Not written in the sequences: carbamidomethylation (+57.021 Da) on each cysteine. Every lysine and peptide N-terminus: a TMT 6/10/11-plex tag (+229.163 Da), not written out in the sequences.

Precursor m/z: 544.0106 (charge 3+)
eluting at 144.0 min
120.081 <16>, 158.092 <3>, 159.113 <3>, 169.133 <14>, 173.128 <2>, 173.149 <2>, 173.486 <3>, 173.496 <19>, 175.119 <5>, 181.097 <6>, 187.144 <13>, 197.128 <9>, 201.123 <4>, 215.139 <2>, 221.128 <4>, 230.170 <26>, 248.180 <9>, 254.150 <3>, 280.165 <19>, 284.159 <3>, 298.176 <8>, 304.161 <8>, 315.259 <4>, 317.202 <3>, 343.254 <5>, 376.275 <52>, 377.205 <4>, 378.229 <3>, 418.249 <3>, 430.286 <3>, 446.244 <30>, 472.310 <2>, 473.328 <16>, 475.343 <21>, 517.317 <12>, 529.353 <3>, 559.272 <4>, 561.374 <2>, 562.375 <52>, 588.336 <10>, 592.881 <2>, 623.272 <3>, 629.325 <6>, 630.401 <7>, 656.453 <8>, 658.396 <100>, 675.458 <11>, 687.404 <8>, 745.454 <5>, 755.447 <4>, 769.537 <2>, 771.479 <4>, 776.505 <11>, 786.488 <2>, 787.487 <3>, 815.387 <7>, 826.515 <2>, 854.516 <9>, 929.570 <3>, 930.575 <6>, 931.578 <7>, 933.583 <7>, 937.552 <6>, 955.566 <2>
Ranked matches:
- SEVIPVTISVK: 99%
Elemental formula: C69[13C]8H134N14[15N]2O21; Precursor mass error: -1.2 ppm; Share of listed intensity explained: 66%; Cleavages seen: 9 of 10; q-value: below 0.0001; Neutral mass: 1629.010 Da
What each peak is:
mz,ion
169.133,internal PV-CO
173.128,internal VT-CO
187.144,internal TI-CO
197.128,internal PV
201.123,internal VT
215.139,internal TI
230.170,tag ion
280.165,internal PVT-H2O
298.176,internal PVT
317.202,b1
376.275,y1
418.249,a2
446.244,b2
475.343,y2
517.317,a3
562.375,y3
630.401,a4
658.396,b4
675.458,y4
755.447,b5
776.505,y5
854.516,b6
937.552,b7-H2O
955.566,b7

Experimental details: The sample under study is from Sus scrofa domesticus. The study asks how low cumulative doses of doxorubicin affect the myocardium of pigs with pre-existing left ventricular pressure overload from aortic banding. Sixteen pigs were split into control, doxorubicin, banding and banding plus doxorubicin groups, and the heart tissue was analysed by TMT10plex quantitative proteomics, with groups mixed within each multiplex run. Recorded for this sample: strain: Large White; material: myocardial tissue. Proteolytic enzyme: trypsin. The measurements used Orbitrap Fusion as the mass spectrometer and HCD for fragmentation.